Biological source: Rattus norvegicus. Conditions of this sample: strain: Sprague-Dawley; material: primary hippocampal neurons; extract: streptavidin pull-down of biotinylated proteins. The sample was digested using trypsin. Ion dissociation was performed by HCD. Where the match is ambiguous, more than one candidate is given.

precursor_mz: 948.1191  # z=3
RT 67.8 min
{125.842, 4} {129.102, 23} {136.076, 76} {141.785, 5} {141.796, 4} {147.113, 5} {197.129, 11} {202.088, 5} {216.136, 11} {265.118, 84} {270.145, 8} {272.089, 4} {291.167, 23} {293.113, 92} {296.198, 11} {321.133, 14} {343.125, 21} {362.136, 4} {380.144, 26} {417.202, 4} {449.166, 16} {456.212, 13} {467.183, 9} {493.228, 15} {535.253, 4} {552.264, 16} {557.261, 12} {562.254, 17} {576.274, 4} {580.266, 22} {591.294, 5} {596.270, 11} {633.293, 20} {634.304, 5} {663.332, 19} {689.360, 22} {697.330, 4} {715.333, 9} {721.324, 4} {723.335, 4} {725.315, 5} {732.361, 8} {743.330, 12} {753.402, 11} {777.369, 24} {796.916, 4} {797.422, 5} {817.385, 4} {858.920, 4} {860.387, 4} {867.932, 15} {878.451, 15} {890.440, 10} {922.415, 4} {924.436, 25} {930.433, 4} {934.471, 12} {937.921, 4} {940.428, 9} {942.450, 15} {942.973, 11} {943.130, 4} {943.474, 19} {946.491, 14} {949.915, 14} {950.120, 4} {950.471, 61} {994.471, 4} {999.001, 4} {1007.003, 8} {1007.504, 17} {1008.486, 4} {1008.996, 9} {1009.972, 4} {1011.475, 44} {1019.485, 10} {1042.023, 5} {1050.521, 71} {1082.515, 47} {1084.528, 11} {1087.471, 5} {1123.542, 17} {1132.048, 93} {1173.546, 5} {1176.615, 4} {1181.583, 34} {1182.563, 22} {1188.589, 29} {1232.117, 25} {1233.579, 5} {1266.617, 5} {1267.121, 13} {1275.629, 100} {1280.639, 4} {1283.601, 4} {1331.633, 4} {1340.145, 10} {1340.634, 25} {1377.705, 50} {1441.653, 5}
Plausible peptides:
1) YESSLYSQEYSKPVVASFNGLSDGSK [firm, 99%]
Mods: none
Monoisotopic mass: 2841.3345 Da
Share of listed intensity explained: 75%
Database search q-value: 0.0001
From protein: Microtubule-associated protein 1B (Map1b, P15205)
Residues the ladder does not order: G20-L21, S22-D23, G24-S25
Fragment assignments:
- 129.102: y1-H2O
- 136.076: imm Y
- 147.113: y1
- 197.129: PV internal
- 216.136: y2-H2O
- 265.118: a2
- 291.167: y3
- 293.113: b2
- 296.198: PVV internal
- 362.136: b3-H2O
- 380.144: b3
- 417.202: ESSL internal
- 449.166: b4-H2O
- 467.183: b4
- 493.228: y5
- 552.264: a5
- 562.254: b5-H2O
- 580.266: b5
- 591.294: y12++
- 663.332: y7
- 689.360: y14++
- 715.333: a6
- 725.315: b6-H2O
- 743.330: b6
- 753.402: y15++
- 777.369: y8
- 796.916: y16++
- 797.422: y16++ M+1
- 878.451: y17++
- 924.436: y9
- 934.471: y18-NH3++
- 942.450: prec-NH3+++
- 942.973: y18++
- 943.474: y18++ M+1
- 1007.003: y19++
- 1007.504: y19++ M+1
- 1011.475: y10
- 1050.521: y20++
- 1082.515: y11
- 1087.471: b9
- 1123.542: y21-NH3++
- 1132.048: y21++
- 1181.583: y12
- 1188.589: y22++
- 1232.117: y23++
- 1266.617: y24-H2O++
- 1267.121: y24-NH3++
- 1275.629: y24++
- 1280.639: y13
- 1331.633: y25-NH3++
- 1340.145: y25++
- 1377.705: y14